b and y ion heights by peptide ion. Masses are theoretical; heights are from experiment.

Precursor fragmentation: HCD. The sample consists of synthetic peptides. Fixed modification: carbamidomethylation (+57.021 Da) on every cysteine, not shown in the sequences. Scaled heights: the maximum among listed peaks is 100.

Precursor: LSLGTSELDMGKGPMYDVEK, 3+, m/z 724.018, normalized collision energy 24
147.11 / 6 y1
201.12 / 42 b2
371.23 / 4 b4
375.22 / 5 y3
562.28 / 3 y10^2
627.80 / 6 y11^2
645.32 / 3 b13^2
653.31 / 3 y5
685.31 / 11 y12^2
741.85 / 11 y13^2
784.35 / 5 y6
806.37 / 7 y14^2
849.89 / 31 y15^2
881.41 / 4 y7
900.41 / 37 y16^2
928.92 / 100 y17^2
938.43 / 8 y8
985.47 / 57 y18^2
1028.98 / 46 y19^2
1123.55 / 4 y10

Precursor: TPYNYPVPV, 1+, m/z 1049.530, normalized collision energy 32
199.11 / 10 b2
215.14 / 100 y2
314.21 / 2 y3
362.17 / 17 b3
411.26 / 10 y4
476.21 / 75 b4
574.32 / 9 y5
639.28 / 75 b5
736.33 / 17 b6
835.40 / 22 b7
948.48 / 1 y8

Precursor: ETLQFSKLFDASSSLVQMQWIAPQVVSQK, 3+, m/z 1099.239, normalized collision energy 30
147.11 / 7 y1
362.20 / 40 y3
461.27 / 21 y4
472.24 / 7 b4
560.34 / 9 y5
619.31 / 9 b5
640.83 / 7 b11^2
684.35 / 11 b12^2
785.45 / 100 y7
827.92 / 5 b15^2
856.49 / 88 y8
877.45 / 7 b16^2
941.48 / 9 b17^2
947.52 / 10 b8
969.57 / 50 y9
1007.00 / 14 b18^2
1071.03 / 5 b19^2
1094.59 / 15 b9
1101.56 / 6 y20^2
1155.65 / 35 y10
1164.07 / 7 b20^2
1209.61 / 10 b10
1280.65 / 8 b11
1283.71 / 19 y11
1367.68 / 9 b12
1414.75 / 15 y12
1542.81 / 11 y13
1753.90 / 8 b16

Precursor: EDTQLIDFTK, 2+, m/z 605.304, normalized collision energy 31
147.11 / 41 y1
245.08 / 21 b2
248.16 / 54 y2
346.12 / 8 b3
395.23 / 36 y3
510.26 / 79 y4
623.34 / 80 y5
736.42 / 100 y6
864.48 / 15 y7
965.53 / 19 y8
1063.49 / 12 b9
1080.56 / 6 y9

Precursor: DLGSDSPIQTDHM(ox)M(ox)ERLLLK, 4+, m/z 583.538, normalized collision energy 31
147.11 / 20 y1
229.12 / 81 b2
260.20 / 6 y2
286.14 / 18 b3
373.17 / 5 b4
373.28 / 2 y3
516.26 / 2 y12^3
533.29 / 2 y8^2
553.96 / 3 y13^3
586.31 / 96 y14^3
601.82 / 16 y9^2
615.32 / 46 y15^3
642.47 / 2 y5
653.66 / 19 y16^3
659.34 / 10 y10^2
682.67 / 11 y17^3
701.68 / 54 y18^3
709.86 / 30 y11^2
773.89 / 41 y12^2
830.43 / 20 y13^2
878.96 / 100 y14^2
922.47 / 21 y15^2
979.99 / 19 y16^2

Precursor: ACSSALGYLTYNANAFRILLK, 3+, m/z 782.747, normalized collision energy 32
147.11 / 27 y1
187.14 / 3 y3^2
232.08 / 91 b2
260.20 / 29 y2
319.11 / 16 b3
373.28 / 12 y3
406.14 / 8 b4
477.18 / 9 b5
486.36 / 7 y4
523.33 / 2 y9^2
580.35 / 5 y10^2
590.26 / 4 b6
642.47 / 11 y5
661.88 / 13 y11^2
712.41 / 30 y12^2
768.95 / 28 y13^2
789.53 / 12 y6
850.48 / 27 y14^2
860.57 / 12 y7
878.99 / 100 y15^2
935.53 / 53 y16^2
971.05 / 23 y17^2
974.61 / 21 y8
1014.57 / 24 y18^2
1045.65 / 22 y9
1058.08 / 52 y19^2
1159.69 / 36 y10
1322.76 / 40 y11
1423.81 / 47 y12
1536.89 / 23 y13
1756.97 / 6 y15

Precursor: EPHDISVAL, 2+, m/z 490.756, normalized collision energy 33
132.10 / 100 y1
203.14 / 66 y2
227.10 / 1 b2
364.16 / 7 b3
479.19 / 9 b4
592.27 / 17 b5
679.30 / 31 b6
778.37 / 23 b7
849.41 / 14 b8

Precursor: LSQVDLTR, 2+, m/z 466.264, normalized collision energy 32
175.12 / 37 y1
201.12 / 47 b2
252.64 / 4 y4^2
276.17 / 24 y2
329.18 / 12 b3
366.21 / 9 y6^2
389.25 / 35 y3
409.72 / 4 y7^2
504.28 / 85 y4
543.28 / 3 b5
603.35 / 100 y5
731.40 / 67 y6
818.44 / 81 y7

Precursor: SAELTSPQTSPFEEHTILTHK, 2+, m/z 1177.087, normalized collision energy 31
159.08 / 38 b2
284.17 / 32 y2
288.12 / 88 b3
385.22 / 33 y3
401.20 / 29 b4
498.30 / 26 y4
502.25 / 22 b5
589.28 / 15 b6
611.39 / 16 y5
676.35 / 8 y11^2
712.44 / 12 y6
849.49 / 20 y7
882.95 / 100 y15^2
926.47 / 32 y16^2
976.99 / 12 y17^2
978.54 / 21 y8
1107.58 / 8 y9
1351.70 / 97 y11
1438.73 / 43 y12
1539.78 / 39 y13
1764.89 / 70 y15
1851.92 / 18 y16

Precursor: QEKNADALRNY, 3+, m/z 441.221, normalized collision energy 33
182.08 / 22 y1
258.11 / 3 b2
296.12 / 4 y2
386.20 / 2 b3
452.23 / 54 y3
500.25 / 5 b4
532.78 / 5 y9^2
565.31 / 83 y4
571.28 / 10 b5
636.35 / 100 y5
686.31 / 2 b6
751.37 / 43 y6
822.41 / 10 y7
936.45 / 11 y8

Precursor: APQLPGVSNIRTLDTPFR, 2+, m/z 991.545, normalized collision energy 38
169.10 / 7 b2
175.12 / 25 y1
297.16 / 25 b3
410.24 / 11 b4
419.24 / 11 y3
520.29 / 100 y4
564.31 / 1 b6
635.31 / 2 y5
748.40 / 2 y6
786.93 / 11 y14^2
843.47 / 4 y15^2
849.45 / 4 y7
907.50 / 3 y16^2
956.03 / 4 y17^2
977.54 / 1 b10
1133.64 / 1 b11
1418.78 / 1 y12
1462.80 / 35 b14
1572.85 / 2 y14

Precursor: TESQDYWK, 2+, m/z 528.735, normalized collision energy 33
147.11 / 38 y1
231.10 / 73 b2
318.13 / 4 b3
333.19 / 43 y2
496.26 / 27 y3
611.28 / 20 y4
739.34 / 10 y5
826.37 / 100 y6
955.42 / 13 y7

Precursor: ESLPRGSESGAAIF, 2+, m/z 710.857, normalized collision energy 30
166.09 / 11 y1
217.08 / 3 b2
279.17 / 20 y2
330.17 / 1 b3
350.21 / 1 y3
421.24 / 1 y4
428.71 / 1 b8^2
472.23 / 2 b9^2
500.74 / 9 b10^2
536.26 / 17 b11^2
565.30 / 1 y6
571.78 / 7 b12^2
583.32 / 2 b5
628.32 / 1 b13^2
640.34 / 1 b6
727.37 / 3 b7
838.39 / 3 y9
856.42 / 5 b8
943.45 / 3 b9
994.50 / 1 y10
1000.47 / 12 b10
1071.51 / 25 b11
1091.55 / 5 y11
1142.54 / 100 b12
1204.63 / 1 y12
1255.63 / 4 b13